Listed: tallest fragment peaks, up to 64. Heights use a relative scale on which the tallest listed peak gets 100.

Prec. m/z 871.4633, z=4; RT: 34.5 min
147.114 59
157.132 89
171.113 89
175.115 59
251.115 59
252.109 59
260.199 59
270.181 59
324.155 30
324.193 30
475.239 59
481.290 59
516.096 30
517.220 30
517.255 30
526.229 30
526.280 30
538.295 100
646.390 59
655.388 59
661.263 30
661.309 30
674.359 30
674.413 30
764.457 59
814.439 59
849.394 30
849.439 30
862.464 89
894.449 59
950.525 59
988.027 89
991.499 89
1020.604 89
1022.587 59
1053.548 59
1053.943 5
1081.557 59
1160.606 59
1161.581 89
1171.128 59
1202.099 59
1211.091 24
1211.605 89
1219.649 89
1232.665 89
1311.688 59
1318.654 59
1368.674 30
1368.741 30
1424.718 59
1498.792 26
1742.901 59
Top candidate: HSTPGVGLISPPPHHDIYSIEDLKQLLYDLK
Confidence: 90%
Mass error: -0.1 ppm | Cleavages seen: 8 of 30 | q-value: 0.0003 | Precursor neutral mass: 3481.824 Da
Assigned peaks:
- 538.30: y4
- 862.46: b9
- 1020.60: y8
- 147.11: y1
- 260.20: y2
- 764.46: y6
- 1053.55: b20++
- 1742.90: b17

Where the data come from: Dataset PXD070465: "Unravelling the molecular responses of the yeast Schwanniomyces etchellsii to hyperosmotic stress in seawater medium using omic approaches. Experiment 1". Conditions of this sample: organism: Schwanniomyces etchellsii; strain: CECT 11406; material: yeast cells. Digestion of the proteins employed trypsin. The instrument in this experiment was TripleTOF 6600+.